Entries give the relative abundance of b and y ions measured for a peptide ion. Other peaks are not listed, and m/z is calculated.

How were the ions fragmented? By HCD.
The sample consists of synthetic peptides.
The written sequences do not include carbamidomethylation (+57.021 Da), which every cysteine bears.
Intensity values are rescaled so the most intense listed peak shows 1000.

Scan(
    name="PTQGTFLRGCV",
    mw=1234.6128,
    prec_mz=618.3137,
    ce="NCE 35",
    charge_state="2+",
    mz=[118.086, 199.108, 278.117, 327.166, 335.138, 376.200, 384.188, 485.235, 491.239, 559.774, 604.324, 751.392, 852.440, 901.489, 909.461, 958.510, 1037.520, 1138.567],
    intensity=[24, 261, 32, 44, 24, 13, 25, 12, 166, 6, 225, 267, 235, 8, 1000, 5, 610, 509],
    ion=["y1", "b2", "y2", "b3", "y3", "y6++", "b4", "b5", "y4", "b10++", "y5", "y6", "y7", "b8", "y8", "b9", "y9", "y10"]
)

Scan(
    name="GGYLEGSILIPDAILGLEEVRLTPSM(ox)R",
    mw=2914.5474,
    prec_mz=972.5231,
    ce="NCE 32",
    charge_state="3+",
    mz=[175.119, 278.114, 391.198, 506.239, 520.240, 577.262, 607.287, 664.294, 777.378, 815.453, 850.972, 890.462, 908.485, 957.012, 975.540, 1003.546, 1013.554, 1070.096, 1104.583, 1126.638, 1170.154, 1198.665, 1263.186],
    intensity=[277, 682, 239, 101, 155, 87, 27, 102, 70, 40, 301, 102, 59, 1000, 37, 40, 382, 619, 35, 136, 92, 350, 163],
    ion=["y1", "b3", "b4", "y4", "b5", "b6", "y5", "b7", "b8", "y14++", "y15++", "b9", "y16++", "y17++", "y8", "b10", "y18++", "y19++", "y9", "y20++", "y21++", "y22++", "y23++"]
)

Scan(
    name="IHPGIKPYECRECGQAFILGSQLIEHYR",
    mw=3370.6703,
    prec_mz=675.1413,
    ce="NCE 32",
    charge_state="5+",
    mz=[175.119, 238.124, 251.150, 302.646, 338.182, 348.203, 359.188, 368.193, 372.232, 405.224, 415.730, 475.241, 479.759, 518.309, 523.275, 551.786, 604.284, 608.328, 631.321, 632.966, 664.870, 681.989, 717.368, 719.684, 726.369, 738.404, 757.378, 820.887, 830.452, 909.432, 913.427, 948.946, 952.130, 958.510, 1010.999, 1022.480, 1045.542, 1079.022, 1102.564, 1215.648],
    intensity=[120, 47, 1000, 22, 91, 9, 56, 22, 6, 9, 53, 156, 21, 9, 59, 122, 310, 143, 8, 44, 39, 35, 286, 17, 8, 17, 16, 12, 172, 41, 19, 56, 11, 46, 47, 76, 49, 44, 143, 64],
    ion=["y1", "y3++", "b2", "y4++", "y2", "b3", "y5++", "y9+++", "b7++", "b4", "y6++", "y3", "y7++", "b5", "y8++", "y9++", "y4", "y10++", "y16+++", "b16+++", "y11++", "b17+++", "y5", "b18+++", "y18+++", "y12++", "b19+++", "b13++", "y6", "y22+++", "b15++", "b16++", "y23+++", "y7", "y17++", "b17++", "y8", "b18++", "y9", "y10"]
)